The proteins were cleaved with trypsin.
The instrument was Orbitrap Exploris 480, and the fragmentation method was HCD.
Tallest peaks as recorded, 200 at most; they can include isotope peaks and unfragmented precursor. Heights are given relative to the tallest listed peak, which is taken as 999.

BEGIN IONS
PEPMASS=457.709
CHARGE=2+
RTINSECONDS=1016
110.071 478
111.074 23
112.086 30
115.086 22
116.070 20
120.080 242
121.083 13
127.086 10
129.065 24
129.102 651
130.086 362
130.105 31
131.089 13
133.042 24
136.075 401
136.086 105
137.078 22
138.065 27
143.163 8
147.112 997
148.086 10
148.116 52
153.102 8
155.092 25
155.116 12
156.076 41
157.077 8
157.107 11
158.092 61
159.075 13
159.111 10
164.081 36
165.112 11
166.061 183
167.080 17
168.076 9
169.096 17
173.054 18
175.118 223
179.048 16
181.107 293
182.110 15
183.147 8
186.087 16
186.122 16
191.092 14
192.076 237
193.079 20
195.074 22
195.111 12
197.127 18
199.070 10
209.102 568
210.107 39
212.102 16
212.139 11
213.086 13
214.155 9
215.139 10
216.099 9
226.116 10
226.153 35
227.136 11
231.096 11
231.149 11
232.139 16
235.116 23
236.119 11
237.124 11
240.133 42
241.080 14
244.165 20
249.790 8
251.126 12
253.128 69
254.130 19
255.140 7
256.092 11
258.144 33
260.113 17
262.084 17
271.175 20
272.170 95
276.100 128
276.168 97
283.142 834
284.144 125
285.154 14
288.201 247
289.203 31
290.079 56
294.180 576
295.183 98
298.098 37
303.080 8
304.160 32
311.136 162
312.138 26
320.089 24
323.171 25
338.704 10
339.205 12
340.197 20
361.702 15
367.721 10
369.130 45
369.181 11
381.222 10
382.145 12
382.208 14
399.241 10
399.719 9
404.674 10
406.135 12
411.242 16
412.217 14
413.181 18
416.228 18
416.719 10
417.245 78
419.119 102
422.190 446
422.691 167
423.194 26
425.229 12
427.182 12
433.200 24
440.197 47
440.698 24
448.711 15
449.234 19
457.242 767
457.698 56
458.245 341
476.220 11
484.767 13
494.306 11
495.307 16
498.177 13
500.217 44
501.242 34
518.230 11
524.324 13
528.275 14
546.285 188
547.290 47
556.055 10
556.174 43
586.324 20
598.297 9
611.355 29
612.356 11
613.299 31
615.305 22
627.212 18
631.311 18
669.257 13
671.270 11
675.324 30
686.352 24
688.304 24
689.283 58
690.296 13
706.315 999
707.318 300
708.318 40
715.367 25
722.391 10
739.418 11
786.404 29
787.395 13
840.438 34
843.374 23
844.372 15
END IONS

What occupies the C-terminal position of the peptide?
It is arginine (R).

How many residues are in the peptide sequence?
Number of residues: 7.

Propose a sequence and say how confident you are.
AHC[Carbamidomethyl]EELR, probability 99%

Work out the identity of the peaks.
706.32 y5, 209.10 b2, 110.07 H immonium, 422.19 y6++, 707.32 y5 iso1, 181.11 a2, 288.20 y2, 175.12 y1, 546.29 y4, 422.69 y6++ iso1, 419.12 int C[Carbamidomethyl]EE, 417.25 y3, 158.09 y1-NH3, 689.28 y5-NH3, 547.29 y4 iso1, 369.13 b3, 708.32 y5 iso2, 210.11 b2 iso1, 289.20 y2 iso1, 112.09 R-NH3 immonium, 423.19 y6++ iso2, 688.30 y5-H2O, 133.04 C(cam) immonium, 843.37 y6, 111.07 H immonium iso1, 271.18 y2-NH3, 627.21 b5, 413.18 y6-H2O++, 844.37 y6 iso1, 182.11 a2 iso1, 528.28 y4-H2O, 191.09 b2-H2O, 498.18 b4, 157.11 y1-H2O

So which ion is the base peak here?
m/z: 706.315 | Ion: y5 | Description: the last 5 residues (CEELR), charge 1+

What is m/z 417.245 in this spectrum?
The ion y3 gives the peak at m/z 417.245; it corresponds to the last 3 residues (ELR), charge 1+.